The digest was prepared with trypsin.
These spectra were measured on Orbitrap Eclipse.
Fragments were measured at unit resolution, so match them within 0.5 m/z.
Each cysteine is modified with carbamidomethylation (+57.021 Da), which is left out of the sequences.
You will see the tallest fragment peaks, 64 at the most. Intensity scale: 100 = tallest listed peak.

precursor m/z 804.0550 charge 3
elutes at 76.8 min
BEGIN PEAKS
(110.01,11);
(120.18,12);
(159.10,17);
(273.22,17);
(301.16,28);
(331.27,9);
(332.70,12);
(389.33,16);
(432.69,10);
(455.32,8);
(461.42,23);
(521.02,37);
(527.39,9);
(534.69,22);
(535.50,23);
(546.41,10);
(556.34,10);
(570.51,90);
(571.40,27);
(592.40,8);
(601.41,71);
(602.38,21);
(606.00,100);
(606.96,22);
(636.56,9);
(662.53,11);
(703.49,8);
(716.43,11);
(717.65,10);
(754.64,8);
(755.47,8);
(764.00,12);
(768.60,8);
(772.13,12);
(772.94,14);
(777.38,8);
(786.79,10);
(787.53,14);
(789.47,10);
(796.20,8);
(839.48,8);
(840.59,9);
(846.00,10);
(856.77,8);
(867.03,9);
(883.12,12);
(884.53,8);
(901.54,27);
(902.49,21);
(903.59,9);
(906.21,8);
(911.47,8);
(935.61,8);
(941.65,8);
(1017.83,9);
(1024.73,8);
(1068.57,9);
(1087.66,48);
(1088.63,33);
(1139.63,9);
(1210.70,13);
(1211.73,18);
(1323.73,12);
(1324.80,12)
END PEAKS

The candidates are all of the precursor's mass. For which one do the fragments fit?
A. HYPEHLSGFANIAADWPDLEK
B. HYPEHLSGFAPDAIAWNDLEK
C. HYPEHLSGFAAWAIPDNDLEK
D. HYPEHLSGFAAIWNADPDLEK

D, i.e. HYPEHLSGFAAIWNADPDLEK. Compare the matched b and y ions: 16 for A, 13 for B, 15 for C and 22 for D.

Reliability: 99%
Peak labels: 120.18: immonium F, 159.10: immonium W, 273.22: a2, 301.16: b2, 332.70: b5++, 389.33: y3, 461.42: b8++, 527.39: b4, 570.51: b10++, 601.41: y5, 602.38: y5 isotope, 606.00: b11++, 636.56: y11++ or b17+++, 662.53: b12++, 716.43: y6, 755.47: b13++, 777.38: b6, 787.53: y7, 884.53: y8-NH3, 901.54: y8, 1068.57: b9, 1087.66: y9, 1088.63: y9 isotope, 1139.63: b10, 1210.70: b11, 1323.73: b12, 1324.80: y12-H2O